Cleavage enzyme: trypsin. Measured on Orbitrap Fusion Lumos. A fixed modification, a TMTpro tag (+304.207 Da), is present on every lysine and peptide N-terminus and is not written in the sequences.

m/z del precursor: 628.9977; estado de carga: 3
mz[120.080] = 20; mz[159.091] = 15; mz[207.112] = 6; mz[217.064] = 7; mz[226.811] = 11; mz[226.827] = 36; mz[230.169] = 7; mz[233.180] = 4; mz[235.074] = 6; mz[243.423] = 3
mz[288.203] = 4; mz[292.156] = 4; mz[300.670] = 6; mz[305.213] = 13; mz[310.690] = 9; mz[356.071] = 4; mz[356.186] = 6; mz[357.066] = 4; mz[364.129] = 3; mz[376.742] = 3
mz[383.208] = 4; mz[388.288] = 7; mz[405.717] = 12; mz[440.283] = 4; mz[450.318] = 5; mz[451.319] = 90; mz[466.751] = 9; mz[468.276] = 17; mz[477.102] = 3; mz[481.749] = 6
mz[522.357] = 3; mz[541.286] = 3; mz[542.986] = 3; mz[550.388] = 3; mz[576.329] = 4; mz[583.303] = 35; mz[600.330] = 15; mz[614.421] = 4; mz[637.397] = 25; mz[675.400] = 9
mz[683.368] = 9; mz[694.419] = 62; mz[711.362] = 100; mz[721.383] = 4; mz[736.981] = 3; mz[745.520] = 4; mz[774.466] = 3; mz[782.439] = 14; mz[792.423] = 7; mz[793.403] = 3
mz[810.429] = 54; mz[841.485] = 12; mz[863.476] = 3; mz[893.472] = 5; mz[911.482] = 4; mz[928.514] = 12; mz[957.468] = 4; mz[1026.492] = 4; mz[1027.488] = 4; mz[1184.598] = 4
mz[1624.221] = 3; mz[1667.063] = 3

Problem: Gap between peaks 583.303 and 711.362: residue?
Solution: With a residue mass of 128.059, glutamine (Q) matches the gap of 128.059.

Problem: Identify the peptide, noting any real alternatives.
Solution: YDQVM[+15.9949]SFGWK
Confidence: firm

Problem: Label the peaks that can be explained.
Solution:
mz,ion
120.080,imm(F)
159.091,imm(W)
217.064,internal M[+15.9949]S-H2O
235.074,internal M[+15.9949]S
305.213,intact tag
310.690,y2-NH3 2+
440.283,a1
451.319,y1
468.276,b1
583.303,b2
637.397,y2
683.368,a3
694.419,y3
711.362,b3
782.439,a4
792.423,b4-H2O
793.403,b4-NH3
810.429,b4
841.485,y4
893.472,b5-CH4SO
928.514,y5
957.468,b5
1026.492,b6-H2O
1027.488,b6-H2O 13C

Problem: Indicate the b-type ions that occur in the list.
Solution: b1, b2, b3, b4 and b5.

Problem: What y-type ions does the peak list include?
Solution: y1, y2, y3, y4 and y5.

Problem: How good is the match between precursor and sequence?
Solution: Calc. m/z 628.9985, error -1.3 ppm.